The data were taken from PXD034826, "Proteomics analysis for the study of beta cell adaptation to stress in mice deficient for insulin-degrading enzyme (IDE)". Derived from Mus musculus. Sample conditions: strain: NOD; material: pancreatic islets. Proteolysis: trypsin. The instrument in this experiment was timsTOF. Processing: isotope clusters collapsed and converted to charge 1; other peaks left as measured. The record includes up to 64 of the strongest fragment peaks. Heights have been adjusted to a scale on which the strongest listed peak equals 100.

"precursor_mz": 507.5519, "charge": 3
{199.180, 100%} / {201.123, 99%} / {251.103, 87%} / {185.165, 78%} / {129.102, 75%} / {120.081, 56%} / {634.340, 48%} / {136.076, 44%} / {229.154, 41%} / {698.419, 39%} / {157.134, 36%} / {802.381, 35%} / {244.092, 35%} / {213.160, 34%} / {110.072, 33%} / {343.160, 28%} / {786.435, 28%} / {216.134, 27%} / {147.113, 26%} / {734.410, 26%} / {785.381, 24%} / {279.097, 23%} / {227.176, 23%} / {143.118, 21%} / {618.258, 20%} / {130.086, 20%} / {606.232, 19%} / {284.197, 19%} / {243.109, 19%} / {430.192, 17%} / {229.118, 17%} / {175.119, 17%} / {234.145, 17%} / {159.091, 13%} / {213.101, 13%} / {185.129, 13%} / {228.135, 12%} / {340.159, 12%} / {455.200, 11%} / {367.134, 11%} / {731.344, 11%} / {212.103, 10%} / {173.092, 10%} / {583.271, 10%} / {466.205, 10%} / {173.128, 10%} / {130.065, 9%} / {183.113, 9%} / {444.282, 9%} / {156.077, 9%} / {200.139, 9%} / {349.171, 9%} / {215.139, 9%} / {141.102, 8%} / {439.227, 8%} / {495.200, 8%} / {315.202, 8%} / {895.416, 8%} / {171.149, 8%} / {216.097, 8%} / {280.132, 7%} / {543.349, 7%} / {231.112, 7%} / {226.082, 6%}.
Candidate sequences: {"(cam)-GDHVWDGNSFDSK": 0.40, "GDH(cam)VWDGNSFDSK": 0.25, "GD(cam)HVWDGNSFDSK": 0.05}
Same sequence; the site is what is uncertain.
Precursor neutral mass: 1519.634 Da
Assigned peaks (first sequence):
* 147.113 = y1
* 234.145 = y2
* 349.171 = y3
* 583.271 = y5
* 367.134 = b3
* 466.205 = b4
* 129.102 = y1-H2O
* 130.086 = y1-NH3
* 216.134 = y2-H2O
* 340.159 = y6-H2O++
* 110.072 = immonium H
* 120.081 = immonium F
* 159.091 = immonium W